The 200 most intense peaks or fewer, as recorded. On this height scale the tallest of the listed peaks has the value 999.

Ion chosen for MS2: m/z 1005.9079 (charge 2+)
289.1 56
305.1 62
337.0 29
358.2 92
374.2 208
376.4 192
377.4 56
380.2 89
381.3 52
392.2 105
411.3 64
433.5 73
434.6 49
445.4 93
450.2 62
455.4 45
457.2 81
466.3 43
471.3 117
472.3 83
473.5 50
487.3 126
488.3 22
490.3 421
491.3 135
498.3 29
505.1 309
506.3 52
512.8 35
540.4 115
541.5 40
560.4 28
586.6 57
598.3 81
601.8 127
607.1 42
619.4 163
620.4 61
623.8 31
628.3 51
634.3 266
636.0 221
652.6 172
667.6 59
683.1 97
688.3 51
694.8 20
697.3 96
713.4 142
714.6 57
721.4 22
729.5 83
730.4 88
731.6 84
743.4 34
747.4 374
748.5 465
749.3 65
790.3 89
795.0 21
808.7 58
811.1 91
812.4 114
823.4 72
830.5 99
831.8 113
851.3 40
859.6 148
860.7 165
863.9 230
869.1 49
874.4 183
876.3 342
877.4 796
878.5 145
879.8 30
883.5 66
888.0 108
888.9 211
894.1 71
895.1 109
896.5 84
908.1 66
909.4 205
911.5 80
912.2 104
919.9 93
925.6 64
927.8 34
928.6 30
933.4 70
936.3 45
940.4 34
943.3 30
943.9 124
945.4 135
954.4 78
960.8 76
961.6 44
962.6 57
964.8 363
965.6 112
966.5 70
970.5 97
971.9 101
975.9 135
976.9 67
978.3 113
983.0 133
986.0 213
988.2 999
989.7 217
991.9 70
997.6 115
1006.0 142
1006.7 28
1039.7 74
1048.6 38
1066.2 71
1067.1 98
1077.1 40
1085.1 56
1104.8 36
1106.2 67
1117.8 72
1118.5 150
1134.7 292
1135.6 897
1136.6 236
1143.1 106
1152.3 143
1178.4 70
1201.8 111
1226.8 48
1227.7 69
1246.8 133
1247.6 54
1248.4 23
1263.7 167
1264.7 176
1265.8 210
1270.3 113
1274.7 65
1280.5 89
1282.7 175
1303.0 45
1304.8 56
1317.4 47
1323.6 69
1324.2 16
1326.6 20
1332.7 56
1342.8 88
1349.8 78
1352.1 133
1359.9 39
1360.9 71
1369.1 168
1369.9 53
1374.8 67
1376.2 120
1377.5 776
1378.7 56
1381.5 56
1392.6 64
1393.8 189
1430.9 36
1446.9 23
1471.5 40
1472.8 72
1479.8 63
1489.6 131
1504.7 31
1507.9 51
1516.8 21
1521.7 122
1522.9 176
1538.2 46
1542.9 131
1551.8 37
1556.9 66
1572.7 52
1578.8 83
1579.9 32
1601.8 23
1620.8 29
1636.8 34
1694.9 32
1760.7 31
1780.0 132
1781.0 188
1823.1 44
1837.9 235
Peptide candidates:
1. (ac)-M(ox)DSLELEEEEEEGGGSGR [confident]
Formula: C78H123N21O39S
Error: +0.2 ppm
Intensity explained: 34%
Bonds covered: 12 of 17
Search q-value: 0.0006
Protein match: Elongin-C (Eloc, A0A087WNT1)
Species: Mus musculus
Order taken from the database: M1-D2, G15-R18
Identified fragments: 376.4 y4 | 433.5 y5 | 490.3 y6 | 619.4 y7 | 748.5 y8 | 877.4 y9 | 1135.6 y11 | 1264.7 y12 | 1377.5 y13 | 305.1 b2 | 392.2 b3 | 505.1 b4 | 634.3 b5 | 747.4 b6 | 876.3 b7 | 1263.7 b10 | 1392.6 b11 | 1521.7 b12 | 1578.8 b13 | 358.2 y4-H2O | 1118.5 y11-NH3 | 1489.6 y14-NH3 | 1601.8 y15-H2O | 374.2 b3-H2O | 487.3 b4-H2O | 729.5 b6-H2O | 730.4 y8-H2O or b6-NH3 | 377.4 y4 isotope | 488.3 b4-H2O isotope | 491.3 y6 isotope | 506.3 b4 isotope | 620.4 y7 isotope | 878.5 y9 isotope | 1136.6 y11 isotope | 1378.7 y13 isotope | 1579.9 b13 isotope

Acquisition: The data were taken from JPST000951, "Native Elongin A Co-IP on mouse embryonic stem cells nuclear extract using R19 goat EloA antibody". The material is from Mus musculus. The sample: strain: embryonic stem cells; material: nuclear extract; genotype: wild type; treatment: anti-Elongin A antibody pull-down; extract: co-immunoprecipitation, in-gel trypsin digest. Enzyme: trypsin. Instrument used: LTQ Orbitrap Velos. Fragmentation used: CID. MS2 resolution: low (0.5 m/z tolerance).